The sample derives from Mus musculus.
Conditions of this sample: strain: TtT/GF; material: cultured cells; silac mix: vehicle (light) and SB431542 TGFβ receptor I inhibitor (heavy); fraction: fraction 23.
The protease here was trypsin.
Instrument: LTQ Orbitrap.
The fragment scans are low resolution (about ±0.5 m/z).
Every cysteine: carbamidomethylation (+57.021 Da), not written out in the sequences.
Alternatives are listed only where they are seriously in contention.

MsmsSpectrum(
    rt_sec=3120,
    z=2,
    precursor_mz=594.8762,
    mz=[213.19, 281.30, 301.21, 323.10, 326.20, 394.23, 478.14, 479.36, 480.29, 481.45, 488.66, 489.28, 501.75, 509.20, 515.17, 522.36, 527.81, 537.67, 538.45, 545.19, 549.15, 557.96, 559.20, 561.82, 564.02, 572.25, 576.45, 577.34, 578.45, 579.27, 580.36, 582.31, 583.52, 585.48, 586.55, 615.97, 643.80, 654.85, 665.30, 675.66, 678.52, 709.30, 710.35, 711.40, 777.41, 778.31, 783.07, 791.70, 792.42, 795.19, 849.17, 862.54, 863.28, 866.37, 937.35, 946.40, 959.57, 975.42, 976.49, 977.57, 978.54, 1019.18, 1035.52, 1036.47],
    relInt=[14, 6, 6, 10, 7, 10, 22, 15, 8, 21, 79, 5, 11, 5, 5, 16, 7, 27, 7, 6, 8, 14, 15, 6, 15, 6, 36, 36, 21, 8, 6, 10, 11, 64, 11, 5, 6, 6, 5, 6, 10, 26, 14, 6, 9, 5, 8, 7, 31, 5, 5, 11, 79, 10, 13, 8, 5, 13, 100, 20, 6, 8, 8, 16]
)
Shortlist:
* VLIANNGIAAVK(+6.02) (almost certain)
Modified residues: a heavy SILAC label on K12 | Molecular formula: C47[13C]6H95N15O15 | Matched intensity: 51% | Backbone bonds with an ion: 10 of 11 | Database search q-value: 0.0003 | Observed mass: 1187.738 Da | Order not fixed by the main ion series: G7-I8
Peak identities: 323.10 is y3+; 394.23 is y4+; 564.02 is y6+; 678.52 is y7+; 792.42 is y8+; 863.28 is y9+; 976.49 is y10+; 488.66 is y10++; 545.19 is y11++; 213.19 is b2+; 326.20 is b3+; 795.19 is b8+; 866.37 is b9+; 937.35 is b10+; 1036.47 is b11+; 959.57 is y10-NH3+; 665.30 is b7-NH3+; 777.41 is b8-H2O+; 585.48 is precursor-H2O++; 977.57 is y10+ isotope